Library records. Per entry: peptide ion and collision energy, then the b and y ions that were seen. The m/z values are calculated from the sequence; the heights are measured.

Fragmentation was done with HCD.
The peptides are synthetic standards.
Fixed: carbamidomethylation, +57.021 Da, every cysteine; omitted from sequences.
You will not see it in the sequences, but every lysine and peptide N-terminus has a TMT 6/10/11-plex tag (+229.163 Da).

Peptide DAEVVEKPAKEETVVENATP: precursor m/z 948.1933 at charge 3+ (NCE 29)
116.071	100	y1
217.118	100	y2
345.197	31	b1
416.234	6	b2
545.277	25	b3
615.361	75	b7++
644.345	19	b4
699.406	19	b9++
743.414	12	b5
872.456	25	b6
878.035	19	b10++
1007.077	12	b12++
1057.601	25	b13++
1107.135	37	b14++
1156.669	31	b15++
1221.191	25	b16++
1229.714	12	b7
1278.212	19	b17++
1313.731	25	b18++
1364.255	6	b19++

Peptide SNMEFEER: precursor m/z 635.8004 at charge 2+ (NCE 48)
175.119	100	y1
304.162	64	y2
317.202	24	b1
355.161	4	y5++
431.245	70	b2
433.204	5	y3
562.286	39	b3
580.273	16	y4
691.328	63	b4
709.315	2	y5
838.397	8	b5
840.356	3	y6
954.399	2	y7
967.439	2	b6

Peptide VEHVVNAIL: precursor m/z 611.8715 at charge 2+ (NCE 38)
245.186	4	y2
329.239	3	b1
347.708	63	b4++
397.242	32	b5++
454.264	100	b6++
458.281	17	b2
489.782	54	b7++
595.340	62	b3
694.409	17	b4
793.477	5	b5
907.520	3	b6
978.557	2	b7

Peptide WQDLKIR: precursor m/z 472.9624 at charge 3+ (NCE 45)
175.119	100	y1
288.203	14	y2
323.234	2	y3++
379.776	36	y4++
416.250	33	b1
437.290	5	y5++
501.319	7	y6++
544.308	24	b2
565.342	12	b5++
645.461	2	y3
659.335	98	b3
758.545	7	y4
772.419	14	b4
873.572	7	y5
1001.630	7	y6

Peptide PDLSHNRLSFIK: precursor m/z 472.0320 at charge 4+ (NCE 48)
350.528	2	b7+++
376.276	62	y1
390.216	3	b5++
442.250	100	b2
447.238	3	b6++
489.360	17	y2
525.288	6	b7++
553.848	5	y7++
555.334	13	b3
622.377	3	y8++
636.428	5	y3
642.366	10	b4
665.893	1	y9++
723.460	4	y4
779.425	2	b5
836.544	2	y5
893.468	1	b6

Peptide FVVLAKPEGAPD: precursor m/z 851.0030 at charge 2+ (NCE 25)
231.098	8	y2
377.239	12	b1
476.307	14	b2
558.881	19	b6++
575.375	14	b3
585.251	25	y6
671.929	28	b8++
688.460	11	b4
700.439	10	b9++
735.958	100	b10++
759.497	9	b5
784.484	7	b11++
942.509	7	y7
1013.547	12	y8
1116.755	18	b6
1126.631	8	y9
1225.699	13	y10
1324.767	4	y11

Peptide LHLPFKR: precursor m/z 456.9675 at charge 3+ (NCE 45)
175.119	50	y1
240.660	8	b2++
266.692	1	y2++
297.202	5	b3++
343.254	100	b1
388.753	9	y4++
480.313	81	b2
513.824	6	y6++
532.377	1	y2
593.397	13	b3
679.445	2	y3
690.450	1	b4
776.498	28	y4
837.518	1	b5
889.582	5	y5
1026.641	2	y6

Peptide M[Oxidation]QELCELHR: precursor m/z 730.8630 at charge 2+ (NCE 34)
175.119	100	y1
312.178	11	y2
377.206	13	b1
425.262	35	y3
505.264	3	b2
554.305	6	y4
634.307	8	b3
643.807	2	b8++
714.335	11	y5
747.391	5	b4
827.419	22	y6
907.422	3	b5
956.462	9	y7
1036.464	10	b6
1084.520	15	y8
1149.548	8	b7
1286.607	4	b8

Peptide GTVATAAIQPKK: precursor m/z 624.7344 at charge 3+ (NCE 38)
287.192	20	b1
376.276	100	y1
388.239	20	b2
415.797	88	y3++
479.826	45	y4++
487.308	31	b3
536.368	23	y5++
558.345	27	b4
571.887	21	y6++
607.405	8	y7++
657.929	15	y8++
659.393	32	b5
693.448	20	y9++
730.430	49	b6
733.534	8	y2
742.982	8	y10++
801.467	92	b7
830.586	100	y3
914.551	31	b8
958.645	25	y4
1042.609	20	b9
1071.729	8	y5
1142.766	9	y6
1213.803	6	y7

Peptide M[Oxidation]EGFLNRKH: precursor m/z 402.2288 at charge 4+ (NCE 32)
156.077	15	y1
299.526	4	y5+++
335.222	4	y3++
377.206	46	b1
392.243	45	y4++
448.785	100	y5++
506.248	19	b2
513.335	6	y2
522.319	47	y6++
550.830	23	y7++
563.270	32	b3
615.351	3	y8++
710.338	6	b4

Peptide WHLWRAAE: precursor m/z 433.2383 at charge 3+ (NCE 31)
148.060	12	y1
219.098	3	y2
277.158	41	b2++
333.700	4	b3++
373.203	6	y6++
416.250	18	b1
426.740	2	b4++
441.733	3	y7++
446.236	17	y4
504.790	7	b5++
540.309	5	b6++
553.308	68	b2
575.827	9	b7++
632.315	100	y5
666.393	5	b3
745.399	44	y6

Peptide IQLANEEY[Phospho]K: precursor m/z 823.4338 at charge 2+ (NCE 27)
343.254	100	b1
376.276	25	y1
471.313	79	b2
584.397	64	b3
619.305	29	y2
655.434	57	b4
748.348	17	y3
769.477	29	b5
877.391	13	y4
898.520	22	b6
991.434	46	y5
1027.562	29	b7
1062.471	37	y6
1175.555	36	y7
1270.592	15	b8
1303.613	16	y8

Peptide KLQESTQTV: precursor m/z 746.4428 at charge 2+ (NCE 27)
118.086	1	y1
219.134	7	y2
347.193	4	y3
479.310	16	b4++
522.826	8	b5++
573.350	17	b6++
587.428	5	b1
637.379	98	b7++
687.903	100	b8++
700.512	3	b2
828.571	3	b3
905.457	1	y8
957.613	4	b4
1044.645	4	b5
1145.693	7	b6
1273.752	4	b7